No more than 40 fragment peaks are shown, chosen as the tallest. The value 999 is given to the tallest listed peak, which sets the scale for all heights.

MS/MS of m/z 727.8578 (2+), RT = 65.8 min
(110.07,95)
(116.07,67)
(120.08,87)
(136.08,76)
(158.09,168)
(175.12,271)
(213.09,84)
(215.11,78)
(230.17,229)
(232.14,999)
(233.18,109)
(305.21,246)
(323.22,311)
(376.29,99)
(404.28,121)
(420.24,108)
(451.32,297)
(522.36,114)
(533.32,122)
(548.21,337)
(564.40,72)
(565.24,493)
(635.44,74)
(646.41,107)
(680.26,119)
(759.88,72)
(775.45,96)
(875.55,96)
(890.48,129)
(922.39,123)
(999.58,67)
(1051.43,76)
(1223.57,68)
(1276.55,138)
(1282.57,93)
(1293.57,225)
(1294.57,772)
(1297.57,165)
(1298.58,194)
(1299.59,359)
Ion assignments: 175.12: y1 | 232.14: y2 | 922.39: y7 | 1051.43: y8 | 404.28: b1 | 533.32: b2 | 646.41: b3 | 1223.57: b7 | 158.09: y1-NH3 | 215.11: y2-NH3 | 376.29: a1 | 305.21: whole tag
Peptide: (+304.21)-VELQC(+57.02)EC(+57.02)GR
Confidence in the match: highly likely, 95%
Modifications: a TMTpro tag on the N-terminus, carbamidomethylation on C5 and carbamidomethylation on C7
Molecular formula: C52[13C]7H100N16[15N]2O20S2
Theoretical neutral mass: 1453.6978 Da
Precursor error: +2.2 ppm
Bond coverage: 5 of 8
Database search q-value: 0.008
Organism: Homo sapiens
Neutral mass: 1453.701 Da

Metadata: The sample comes from Homo sapiens. The digesting enzyme was trypsin. MS2 spectra: HCD, acquired on Orbitrap Exploris 480.